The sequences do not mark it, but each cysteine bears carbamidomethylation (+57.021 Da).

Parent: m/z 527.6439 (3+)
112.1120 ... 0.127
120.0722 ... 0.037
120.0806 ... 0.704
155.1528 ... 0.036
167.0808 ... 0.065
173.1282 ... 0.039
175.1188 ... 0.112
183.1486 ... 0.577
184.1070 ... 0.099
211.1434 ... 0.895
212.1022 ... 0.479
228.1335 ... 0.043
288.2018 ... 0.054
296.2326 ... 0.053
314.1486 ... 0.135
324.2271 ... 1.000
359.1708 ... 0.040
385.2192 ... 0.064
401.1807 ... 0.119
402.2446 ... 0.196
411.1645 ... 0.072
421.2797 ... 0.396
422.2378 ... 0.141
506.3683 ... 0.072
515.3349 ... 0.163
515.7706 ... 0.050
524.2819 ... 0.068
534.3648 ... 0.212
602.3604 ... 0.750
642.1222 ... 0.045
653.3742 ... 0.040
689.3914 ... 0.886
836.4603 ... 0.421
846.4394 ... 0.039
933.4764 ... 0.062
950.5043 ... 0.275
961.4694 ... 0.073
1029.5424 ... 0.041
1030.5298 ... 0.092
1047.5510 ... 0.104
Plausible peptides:
- (+26)-IALPLPNFSSLNLR	probable
Observed mass: 1579.910 Da
Order taken from the database: I1-A2, S10-L11
Peak labels:
- a1, 112.1120
- immonium F, 120.0806
- y1, 175.1188
- a2, 183.1486
- int. PN-CO, 184.1070
- b2, 211.1434
- int. PN, 212.1022
- int. LN, 228.1335
- y2, 288.2018
- a3, 296.2326
- b3, 324.2271
- int. PNF, 359.1708
- y3-NH3, 385.2192
- y3, 402.2446
- b4, 421.2797
- int. PLPN, 422.2378
- a5, 506.3683
- y9-NH3^2, 515.7706
- y9^2, 524.2819
- b5, 534.3648
- y5, 602.3604
- y6, 689.3914
- y7, 836.4603
- y8-NH3, 933.4764
- y8, 950.5043
- y9-H2O, 1029.5424
- y9-NH3, 1030.5298
- y9, 1047.5510

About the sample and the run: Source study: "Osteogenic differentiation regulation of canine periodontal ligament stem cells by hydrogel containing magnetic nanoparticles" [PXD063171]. Organism: Canis lupus lupus. Conditions of this sample: material: periodontal ligament stem cells. Digest: trypsin. The instrument used was Q Exactive.